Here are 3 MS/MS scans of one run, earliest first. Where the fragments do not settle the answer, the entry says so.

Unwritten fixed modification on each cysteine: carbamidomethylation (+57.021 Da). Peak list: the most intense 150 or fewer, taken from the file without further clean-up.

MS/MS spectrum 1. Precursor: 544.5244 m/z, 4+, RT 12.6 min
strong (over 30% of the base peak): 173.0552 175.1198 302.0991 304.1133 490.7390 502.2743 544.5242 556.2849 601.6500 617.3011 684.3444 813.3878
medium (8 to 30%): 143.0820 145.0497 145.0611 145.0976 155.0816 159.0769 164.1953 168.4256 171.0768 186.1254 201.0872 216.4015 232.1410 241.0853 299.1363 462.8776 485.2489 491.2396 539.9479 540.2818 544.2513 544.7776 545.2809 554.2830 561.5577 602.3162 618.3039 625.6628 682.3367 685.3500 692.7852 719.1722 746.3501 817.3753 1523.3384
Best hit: SGGPQEGLSRHTGPPGQSGRGR
ID confidence: more likely than not
Other candidates: none close
Fragment matches: b2 = 145.0611 | y1 = 175.1198 | y2 = 232.1410 | b4 = 299.1363 | b10++ = 485.2489 | p++++ = 544.5242 | p++++ iso1 = 544.7776 | b9 = 813.3878

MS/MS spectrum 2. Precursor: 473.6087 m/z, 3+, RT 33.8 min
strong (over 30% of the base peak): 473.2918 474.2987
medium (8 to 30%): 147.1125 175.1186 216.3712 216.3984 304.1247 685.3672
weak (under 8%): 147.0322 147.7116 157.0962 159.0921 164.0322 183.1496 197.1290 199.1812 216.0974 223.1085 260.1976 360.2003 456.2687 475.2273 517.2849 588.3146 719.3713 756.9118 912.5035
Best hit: QVKPLPAPLDGQR
ID confidence: highly likely
Other candidates: none close
Fragment matches: y1 = 175.1186 | y3 = 360.2003 | y4 = 475.2273 | y5 = 588.3146 | y6 = 685.3672

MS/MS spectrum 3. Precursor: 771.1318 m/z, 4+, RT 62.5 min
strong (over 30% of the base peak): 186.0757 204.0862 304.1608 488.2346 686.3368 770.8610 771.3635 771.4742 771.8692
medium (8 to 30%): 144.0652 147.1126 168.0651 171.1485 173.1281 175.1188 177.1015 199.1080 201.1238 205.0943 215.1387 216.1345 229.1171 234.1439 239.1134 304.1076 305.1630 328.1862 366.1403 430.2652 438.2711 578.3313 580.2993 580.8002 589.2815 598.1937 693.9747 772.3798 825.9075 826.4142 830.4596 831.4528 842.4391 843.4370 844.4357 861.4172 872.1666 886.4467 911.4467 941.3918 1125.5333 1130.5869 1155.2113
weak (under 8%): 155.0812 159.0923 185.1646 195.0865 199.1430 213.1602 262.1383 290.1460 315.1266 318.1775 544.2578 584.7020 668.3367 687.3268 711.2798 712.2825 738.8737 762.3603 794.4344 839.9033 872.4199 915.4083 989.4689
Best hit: unassigned

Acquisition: Sample source (organism): Bos taurus. Protease: trypsin. Data were collected with HCD fragmentation on Q Exactive HF.